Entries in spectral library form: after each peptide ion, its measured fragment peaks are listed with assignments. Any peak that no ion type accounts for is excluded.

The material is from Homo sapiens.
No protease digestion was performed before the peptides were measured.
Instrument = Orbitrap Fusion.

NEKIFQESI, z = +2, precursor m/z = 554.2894
101.070 13 immonium Q
102.055 32 immonium E
120.081 57 immonium F
132.102 86 y1+
199.072 24 int ES-H2O
201.124 17 y2-H2O+
216.098 32 a2+
217.082 8 int ES
219.134 100 y2+
226.083 16 b2-H2O+
233.165 9 int IF-CO
244.093 32 b2+
258.109 20 int QE
261.161 8 int IF
276.135 32 int FQ
330.166 8 y3-H2O+
354.179 14 b3-H2O+
355.162 37 b3-NH3+
372.189 27 b3+
389.219 13 int IFQ
458.226 21 y4-H2O+
467.262 33 b4-H2O+
468.246 27 b4-NH3+
485.272 64 b4+
517.314 9 int KIFQ
604.349 8 a5+
615.319 9 b5-NH3+
632.343 29 b5+
743.377 11 b6-NH3+
760.401 31 b6+
864.484 21 y7+
872.414 8 b7-NH3+
889.445 17 b7+
958.472 8 b8-H2O+
976.471 10 b8+
Conf.: firm

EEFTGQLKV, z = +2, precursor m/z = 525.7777
101.070 7 immonium Q
102.055 12 a1+
120.081 100 immonium F
229.155 8 y2-NH3+
231.098 34 a2+
241.082 21 b2-H2O+
246.181 35 y2+
259.093 14 b2+
287.136 31 int TGQ
299.172 9 int GQL
359.266 19 y3+
388.151 8 b3-H2O+
400.221 13 int TGQL
434.204 15 int FTGQ
489.201 13 b4-H2O+
544.346 50 y5+
645.395 49 y6+
792.463 37 y7+
921.507 8 y8+
Conf.: firm

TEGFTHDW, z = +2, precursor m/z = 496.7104
110.071 48 immonium H
203.103 100 a2+
205.098 4 y1+
231.098 22 b2+
320.125 4 y2+
354.142 23 int THD
443.205 10 int GFTH
457.184 32 y3+
540.220 4 y4-H2O+
558.231 51 y4+
762.317 24 y6+
Conf.: firm